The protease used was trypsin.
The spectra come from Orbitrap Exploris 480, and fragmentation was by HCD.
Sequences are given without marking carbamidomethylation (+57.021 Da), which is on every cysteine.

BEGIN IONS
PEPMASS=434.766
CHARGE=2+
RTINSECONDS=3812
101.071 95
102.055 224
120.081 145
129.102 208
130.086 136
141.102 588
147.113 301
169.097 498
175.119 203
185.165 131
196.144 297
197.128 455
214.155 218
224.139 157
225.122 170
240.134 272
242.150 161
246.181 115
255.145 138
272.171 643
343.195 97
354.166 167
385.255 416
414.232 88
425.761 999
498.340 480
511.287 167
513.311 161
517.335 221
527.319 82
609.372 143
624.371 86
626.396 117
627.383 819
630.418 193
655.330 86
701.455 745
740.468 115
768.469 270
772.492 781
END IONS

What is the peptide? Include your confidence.
QLELLPR
ID confidence: 99%

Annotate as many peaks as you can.
175.119 is y(1), 272.171 is y(2), 385.255 is y(3), 498.340 is y(4), 627.383 is y(5), 740.468 is y(6), 242.150 is b(2), 255.145 is y(2)-17, 609.372 is y(5)-18, 224.139 is b(2)-18, 225.122 is b(2)-17, 354.166 is b(3)-17, 101.071 is a(1), 214.155 is a(2), 343.195 is a(3), 425.761 is parent-18^2, 102.055 is E immonium

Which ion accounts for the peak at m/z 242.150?
m/z 242.150, ion b(2), the first 2 residues (QL), charge 1+.